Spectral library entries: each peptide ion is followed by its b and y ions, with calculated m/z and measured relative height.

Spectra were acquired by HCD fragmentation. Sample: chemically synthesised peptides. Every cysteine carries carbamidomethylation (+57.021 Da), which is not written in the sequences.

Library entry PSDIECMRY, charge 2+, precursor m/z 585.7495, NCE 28
1073.439; 999 y8
986.407; 649 y7
758.296; 579 y5
300.119; 370 b3
871.380; 300 y6
629.253; 240 y4
185.092; 210 b2
413.203; 90 b4
495.213; 90 b8(2+)
182.081; 60 y1
469.223; 50 y3
542.246; 50 b5
338.182; 40 y2
702.276; 20 b6

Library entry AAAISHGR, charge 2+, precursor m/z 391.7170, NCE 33
456.231; 999 y4
175.119; 789 y1
640.353; 450 y6
143.081; 420 b2
569.315; 390 y5
214.119; 240 b3
369.199; 150 y3
232.140; 130 y2
228.619; 110 y4(2+)
320.680; 90 y6(2+)
285.161; 80 y5(2+)
356.198; 60 y7(2+)
711.390; 40 y7
327.203; 20 b4

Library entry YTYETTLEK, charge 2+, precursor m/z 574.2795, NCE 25
883.441; 999 y7
265.118; 500 b2
984.488; 270 y8
720.377; 240 y6
591.335; 180 y5
442.224; 110 y7(2+)
490.287; 50 y4
147.113; 40 y1
276.155; 30 y2
389.239; 30 y3
492.748; 30 y8(2+)
557.224; 20 b4

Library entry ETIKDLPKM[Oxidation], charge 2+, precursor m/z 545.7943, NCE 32
391.201; 999 y3
166.053; 979 y1
747.407; 320 y6
700.388; 300 b6
619.312; 280 y5
231.098; 260 b2
294.148; 240 y2
504.285; 240 y4
587.304; 220 b5
374.207; 190 y6(2+)
430.749; 170 y7(2+)
481.273; 170 y8(2+)
860.491; 120 y7
472.277; 80 b4
925.535; 60 b8
463.271; 50 b8(2+)
797.440; 40 b7
344.182; 30 b3
961.539; 10 y8

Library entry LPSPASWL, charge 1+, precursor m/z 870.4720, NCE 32
573.303; 999 y5
757.388; 300 y7
298.176; 260 b3
211.144; 200 b2
466.266; 200 b5
318.181; 190 y2
553.298; 150 b6
405.213; 130 y3
739.377; 120 b7
660.335; 110 y6
395.229; 70 b4
476.250; 30 y4

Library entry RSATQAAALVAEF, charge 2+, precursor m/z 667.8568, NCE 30
870.479; 999 b9
435.743; 869 b9(2+)
757.395; 839 b8
379.201; 759 b8(2+)
969.548; 529 b10
485.277; 470 b10(2+)
1040.585; 380 b11
343.683; 270 b7(2+)
166.086; 220 y1
686.358; 190 b7
295.129; 120 y2
366.166; 90 y3
1169.627; 90 b12
520.796; 70 b11(2+)
615.321; 60 b6
308.164; 40 b6(2+)
465.234; 40 y4
544.284; 30 b5
578.318; 10 y5